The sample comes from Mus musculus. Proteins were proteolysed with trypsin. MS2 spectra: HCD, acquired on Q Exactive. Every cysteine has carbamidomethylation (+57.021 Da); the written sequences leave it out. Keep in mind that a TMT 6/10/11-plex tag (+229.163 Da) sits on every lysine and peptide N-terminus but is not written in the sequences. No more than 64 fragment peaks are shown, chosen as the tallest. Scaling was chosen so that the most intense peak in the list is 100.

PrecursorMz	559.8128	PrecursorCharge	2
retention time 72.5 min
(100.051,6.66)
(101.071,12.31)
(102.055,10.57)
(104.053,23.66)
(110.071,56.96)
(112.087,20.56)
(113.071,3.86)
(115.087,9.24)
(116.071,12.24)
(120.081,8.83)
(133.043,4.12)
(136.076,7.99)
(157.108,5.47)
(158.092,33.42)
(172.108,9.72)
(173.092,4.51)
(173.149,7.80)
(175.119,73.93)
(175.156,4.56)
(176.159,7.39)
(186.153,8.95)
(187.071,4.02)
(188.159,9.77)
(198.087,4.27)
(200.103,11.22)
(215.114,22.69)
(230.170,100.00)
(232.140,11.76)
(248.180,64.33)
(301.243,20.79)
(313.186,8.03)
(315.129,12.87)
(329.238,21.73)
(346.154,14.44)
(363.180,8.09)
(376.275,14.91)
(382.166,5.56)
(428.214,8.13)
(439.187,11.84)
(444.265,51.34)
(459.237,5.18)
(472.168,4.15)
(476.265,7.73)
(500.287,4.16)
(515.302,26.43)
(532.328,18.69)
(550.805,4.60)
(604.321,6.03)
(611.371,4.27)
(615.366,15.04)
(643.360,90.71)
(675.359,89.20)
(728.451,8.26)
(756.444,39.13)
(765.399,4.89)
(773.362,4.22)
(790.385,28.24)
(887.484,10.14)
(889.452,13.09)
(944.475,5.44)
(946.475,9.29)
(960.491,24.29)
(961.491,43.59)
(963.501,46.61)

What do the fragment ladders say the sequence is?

The precursor ion (m/z 559.8128, charge 2+) has a neutral mass of 1117.611 Da.

Start at 19.018 (water plus a proton) and follow the y series from the C-terminus:
y1 175.119: +156.101 = R
y2 232.140: +57.021 = G
y3 363.180: +131.040 = M
y4 476.265: +113.085 = L/I
y5 604.321: +128.056 = Q
y6 675.359: +71.038 = A
y7 790.385: +115.026 = D
From the final y ion to the full peptide (MH+): 328.23 = V with the terminal +229.16

b series, N-terminal end first, starting from the mass of a proton (1.007):
b1 329.238: +328.231 = V with the terminal +229.16
b2 444.265: +115.027 = D
b3 515.302: +71.037 = A
b4 643.360: +128.058 = Q
b5 756.444: +113.084 = L/I
b6 887.484: +131.040 = M
Gap from the last b ion to MH+ - H2O: 213.12 = a mass that would fit G + R, or N + V

The peptide assignment is VDAQLMGR, for which the calculated mass is 1117.612 Da. Telling L from I takes more than these masses.

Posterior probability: 99%
Fragment matches: 101.071: Q immonium, 104.053: M immonium, 112.087: R-NH3 immonium, 157.108: y1-H2O, 158.092: y1-NH3, 172.108: internal-AQ-CO, 175.119: y1, 187.071: internal-DA, 200.103: internal-AQ, 215.114: y2-NH3, 230.170: cleaved tag, 232.140: y2, 301.243: a1, 313.186: internal-AQL, 315.129: internal-DAQ, 329.238: b1, 346.154: y3-NH3, 363.180: y3, 428.214: internal-DAQL, 444.265: b2, 459.237: y4-NH3, 476.265: y4, 515.302: b3, 550.805: prec-H2O++, 604.321: y5, 615.366: a4, 643.360: b4, 675.359: y6, 728.451: a5, 756.444: b5, 773.362: y7-NH3, 790.385: y7, 887.484: b6